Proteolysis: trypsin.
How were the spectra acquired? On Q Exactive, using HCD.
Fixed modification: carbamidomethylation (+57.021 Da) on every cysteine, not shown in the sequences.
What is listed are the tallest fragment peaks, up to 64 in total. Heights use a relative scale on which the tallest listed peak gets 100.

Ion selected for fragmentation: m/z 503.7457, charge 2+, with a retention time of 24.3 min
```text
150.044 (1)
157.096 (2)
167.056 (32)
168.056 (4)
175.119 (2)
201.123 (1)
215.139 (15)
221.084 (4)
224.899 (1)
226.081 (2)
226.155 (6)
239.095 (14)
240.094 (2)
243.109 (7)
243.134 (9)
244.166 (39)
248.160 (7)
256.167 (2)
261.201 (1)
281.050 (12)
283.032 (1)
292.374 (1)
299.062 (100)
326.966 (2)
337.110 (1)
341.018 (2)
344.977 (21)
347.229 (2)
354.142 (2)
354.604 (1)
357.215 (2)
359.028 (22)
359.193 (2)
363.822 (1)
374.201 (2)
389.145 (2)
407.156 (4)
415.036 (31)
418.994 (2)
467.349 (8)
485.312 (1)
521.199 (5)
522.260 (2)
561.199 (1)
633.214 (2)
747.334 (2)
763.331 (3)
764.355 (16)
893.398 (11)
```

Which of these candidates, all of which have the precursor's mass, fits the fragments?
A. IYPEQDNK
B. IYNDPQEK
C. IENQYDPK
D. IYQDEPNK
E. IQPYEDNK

Selected: C, IENQYDPK. b and y ions that find a matching peak: 2 for A, 1 for B, 7 for C, 1 for D and 1 for E.

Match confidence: 99%
What each peak is:
  244.166 y2
  764.355 y6
  215.139 a2
  893.398 y7
  243.134 b2
  226.155 y2-H2O
  521.199 int(NQYD)
  407.156 int(QYD)
  763.331 b6
  747.334 y6-NH3
  522.260 y4
  359.193 y3